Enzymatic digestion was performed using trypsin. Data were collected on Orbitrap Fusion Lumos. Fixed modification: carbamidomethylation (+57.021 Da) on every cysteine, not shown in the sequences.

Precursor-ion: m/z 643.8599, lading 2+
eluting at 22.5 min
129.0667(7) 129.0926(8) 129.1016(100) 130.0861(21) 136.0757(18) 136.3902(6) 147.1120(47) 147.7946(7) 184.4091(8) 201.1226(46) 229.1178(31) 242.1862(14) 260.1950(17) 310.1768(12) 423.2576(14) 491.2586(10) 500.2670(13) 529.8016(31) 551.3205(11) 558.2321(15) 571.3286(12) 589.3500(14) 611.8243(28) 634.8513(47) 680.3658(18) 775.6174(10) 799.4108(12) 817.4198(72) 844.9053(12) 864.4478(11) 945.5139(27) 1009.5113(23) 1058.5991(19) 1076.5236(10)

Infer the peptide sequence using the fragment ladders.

The precursor sits at m/z 643.8599 with charge 2+, so the neutral mass is 1285.705 Da.

The y series goes from the C-terminus, and its starting value is water plus a proton (19.018):
y1 147.1120: +128.0942 = K
y2 260.1950: +113.0830 = L/I
y3 423.2576: +163.0626 = Y
y4 551.3205: +128.0629 = Q
y5 680.3658: +129.0453 = E
y6 817.4198: +137.0540 = H
y7 945.5139: +128.0941 = K
y8 1058.5991: +113.0852 = L/I
The last y ion falls 228.11 short of MH+, which corresponds to a gap, perhaps D + L/I, or E + V

b series, N-terminal residue first, counted from a proton (1.007):
b2 229.1178: +228.1105 = a gap, perhaps D + L/I, or E + V, or M + P
b(n) 864.4478: +635.3300 = a gap of unknown composition
MH+ less water exceeds the last b ion by 404.25, corresponding to a gap of unknown composition

These singly charged ions give only part of the sequence: [228.1105 Da]LKHEQYLK. L is written for L/I.

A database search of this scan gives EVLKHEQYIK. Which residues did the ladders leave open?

228.1105: EV, 228.111 by calculation
Whole peptide: calculated 1285.703 Da, measured 1285.705.

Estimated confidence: confident, 99%
Explained peaks:
147.11 → y1
260.20 → y2
423.26 → y3
551.32 → y4
680.37 → y5
817.42 → y6
945.51 → y7
1058.60 → y8
529.80 → y8^2+
229.12 → b2
864.45 → b7
129.10 → y1-H2O
130.09 → y1-NH3
242.19 → y2-H2O
799.41 → y6-H2O
589.35 → b5-H2O
1009.51 → b8-H2O
201.12 → a2
634.85 → parent-H2O^2+
558.23 → internal-HEQY
136.08 → imm(Y)